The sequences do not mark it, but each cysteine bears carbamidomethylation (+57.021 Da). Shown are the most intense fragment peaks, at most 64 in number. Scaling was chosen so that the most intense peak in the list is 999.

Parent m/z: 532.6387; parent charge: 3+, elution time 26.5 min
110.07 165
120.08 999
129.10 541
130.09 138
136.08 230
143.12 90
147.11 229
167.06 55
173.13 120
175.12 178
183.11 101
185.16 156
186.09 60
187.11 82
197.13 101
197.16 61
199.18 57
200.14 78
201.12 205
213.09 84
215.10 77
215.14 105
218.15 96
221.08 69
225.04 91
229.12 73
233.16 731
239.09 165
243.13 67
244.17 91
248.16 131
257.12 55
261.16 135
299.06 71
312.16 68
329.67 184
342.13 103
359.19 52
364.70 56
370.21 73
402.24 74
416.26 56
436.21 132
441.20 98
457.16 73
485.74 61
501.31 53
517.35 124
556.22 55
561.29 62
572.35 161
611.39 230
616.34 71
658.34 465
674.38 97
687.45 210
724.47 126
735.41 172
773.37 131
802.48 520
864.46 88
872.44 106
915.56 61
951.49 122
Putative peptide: KIIAQGLVDPDEVAK (confident, 99%)
PTMs: none
Formula: C71H122N18O23
Intensity explained: 32%
Bond coverage: 7 of 14
Observed mass: 1594.894 Da
Labelled peaks:
  129.10 y(1)-H2O
  130.09 y(1)-NH3
  147.11 y(1)
  200.14 y(2)-H2O
  201.12 y(2)-NH3
  218.15 y(2)
  257.12 internal-AQG
  312.16 internal-VDP
  329.67 y(6)^2+
  342.13 internal-PDE
  370.21 internal-IAQG
  441.20 internal-PDEV
  457.16 internal-DPDE
  561.29 y(5)
  611.39 b(6)
  658.34 y(6)
  724.47 b(7)
  773.37 y(7)
  872.44 y(8)
Probable co-eluting peptide: FLDGLTIRK (2+), giving b(2) 261.16, y(4) 517.35, y(6) 687.45, y(7) 802.48, y(8) 915.56

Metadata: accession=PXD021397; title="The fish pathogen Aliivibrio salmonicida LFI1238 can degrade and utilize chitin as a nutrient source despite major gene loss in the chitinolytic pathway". Taxonomy: Aliivibrio salmonicida LFI1238. Cleaved with trypsin. Tandem mass spectra were obtained on Q Exactive by means of HCD fragmentation.